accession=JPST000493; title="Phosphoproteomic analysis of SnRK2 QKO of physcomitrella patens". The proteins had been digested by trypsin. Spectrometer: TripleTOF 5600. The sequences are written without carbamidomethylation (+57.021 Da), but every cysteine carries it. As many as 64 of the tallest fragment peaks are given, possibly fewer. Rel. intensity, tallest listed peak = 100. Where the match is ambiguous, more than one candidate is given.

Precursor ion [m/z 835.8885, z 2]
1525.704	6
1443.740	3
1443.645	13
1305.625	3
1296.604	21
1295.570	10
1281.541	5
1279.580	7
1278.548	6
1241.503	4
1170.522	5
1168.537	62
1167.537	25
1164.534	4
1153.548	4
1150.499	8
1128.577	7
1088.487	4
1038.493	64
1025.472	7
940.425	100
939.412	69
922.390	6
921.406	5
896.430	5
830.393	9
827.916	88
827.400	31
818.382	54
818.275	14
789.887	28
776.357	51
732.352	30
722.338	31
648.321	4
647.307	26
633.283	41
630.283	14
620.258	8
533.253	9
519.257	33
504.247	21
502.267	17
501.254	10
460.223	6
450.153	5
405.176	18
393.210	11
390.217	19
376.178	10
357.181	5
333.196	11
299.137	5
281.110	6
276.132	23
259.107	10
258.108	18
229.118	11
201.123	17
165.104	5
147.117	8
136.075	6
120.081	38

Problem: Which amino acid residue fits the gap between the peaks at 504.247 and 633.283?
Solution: The residue matching the gap of 129.036 is glutamate (E), residue mass 129.043.

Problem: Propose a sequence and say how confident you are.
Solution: {"DIFQEVYEQEGWK": 0.99}

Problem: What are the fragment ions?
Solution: imm F = 120.081, imm Y = 136.075, a2 = 201.123, b2 = 229.118, int(QE) = 258.108, int(FQ) = 276.132, y2 = 333.196, y3 = 390.217, int(FQE) = 405.176, y4-H2O = 501.254, b4 = 504.247, y4 = 519.257, y5-NH3 = 630.283, b5 = 633.283, y5 = 647.307, b6 = 732.352, y6 = 776.357, y7-H2O = 921.406, y7-NH3 = 922.390, y7 = 939.412, y8 = 1038.493, y9-NH3 = 1150.499, y9 = 1167.537, y10-NH3 = 1278.548, b10 = 1281.541, y10 = 1295.570

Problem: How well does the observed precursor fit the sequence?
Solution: The mass error is 0.0 ppm, as the calculated m/z is 835.8885.

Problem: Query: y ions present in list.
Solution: y2, y3, y4, y5, y6, y7, y8, y9 and y10.